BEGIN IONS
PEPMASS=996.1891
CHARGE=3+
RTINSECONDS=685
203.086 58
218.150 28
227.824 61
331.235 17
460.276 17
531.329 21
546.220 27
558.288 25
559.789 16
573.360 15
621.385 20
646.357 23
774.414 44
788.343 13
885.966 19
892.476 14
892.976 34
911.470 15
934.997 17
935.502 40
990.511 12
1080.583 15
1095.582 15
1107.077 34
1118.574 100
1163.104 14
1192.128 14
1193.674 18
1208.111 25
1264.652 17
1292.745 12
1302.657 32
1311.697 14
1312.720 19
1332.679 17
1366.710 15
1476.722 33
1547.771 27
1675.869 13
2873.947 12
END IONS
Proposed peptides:
1. VGVKFDQPGLGNVKAGSDVPEGFDIEIAK - 90%
Modified residues: none; Monoisotopic mass: 2985.5448 Da; Neutral mass: 2985.545 Da
Fragment annotation:
y2 218.150
y3 331.235
y4 460.276
y5 573.360
y8 892.476
y10 1118.574
y10 2+ 559.789
y12 1332.679
y14 1476.722
y15 1547.771
y22 2+ 1107.077
b5 531.329
b6 646.357
b7 774.414
b13 1311.697
b19 2+ 934.997
b9-NH3 911.470
b11-H2O 1080.583
prec-NH3 3+ 990.511
int PEGFD 546.220

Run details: Bacterial colonies isolated from retail chicken meat, screened with a chromogenic hippuricase assay for Campylobacter jejuni, were analysed by shotgun proteomics to verify species identity. Isolates with both positive and negative enzymatic results were included. Sample details: material: bacterial colonies isolated from retail chicken meat; medium: selective agar, microaerobic, 37 °C; extract: whole-cell lysate, in-gel trypsin digest. enzyme=trypsin. Measured on Orbitrap Exploris 240.